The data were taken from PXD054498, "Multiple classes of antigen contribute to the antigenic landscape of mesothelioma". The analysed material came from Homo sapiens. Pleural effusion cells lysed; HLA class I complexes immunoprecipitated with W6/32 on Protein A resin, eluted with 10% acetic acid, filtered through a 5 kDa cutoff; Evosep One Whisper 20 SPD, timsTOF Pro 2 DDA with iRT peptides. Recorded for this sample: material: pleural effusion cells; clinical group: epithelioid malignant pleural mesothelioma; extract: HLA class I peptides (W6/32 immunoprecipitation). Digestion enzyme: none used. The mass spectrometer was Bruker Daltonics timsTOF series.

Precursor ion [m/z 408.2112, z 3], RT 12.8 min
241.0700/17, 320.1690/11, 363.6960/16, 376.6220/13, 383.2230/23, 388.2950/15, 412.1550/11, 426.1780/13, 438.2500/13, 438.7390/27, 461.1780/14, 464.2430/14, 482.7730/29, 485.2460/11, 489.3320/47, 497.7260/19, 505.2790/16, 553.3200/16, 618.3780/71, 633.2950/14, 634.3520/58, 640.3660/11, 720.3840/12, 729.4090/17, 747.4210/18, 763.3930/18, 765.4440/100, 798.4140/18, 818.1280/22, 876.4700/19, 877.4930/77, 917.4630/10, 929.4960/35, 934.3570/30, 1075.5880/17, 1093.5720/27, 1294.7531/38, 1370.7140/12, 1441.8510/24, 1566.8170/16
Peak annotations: 765.4440 is y6; 618.3780 is y5; 489.3320 is y4; 482.7730 is y8^2; 438.7390 is y7-17^2; 1093.5720 is y9; 383.2230 is y6^2; 876.4700 is y7-17; 747.4210 is y6-18; 1075.5880 is y9-18; 388.2950 is y3; 438.2500 is y7-18^2
Sequence: EEAQFETKKL
How sure: 99%
Modifications: none; Formula: C54H87N13O19; Share of listed intensity explained: 41%; Cleavages seen: 6 of 9; Protein: Selenoprotein F (SELENOF, O60613); Residues: 76-85; Precursor neutral mass: 1221.612 Da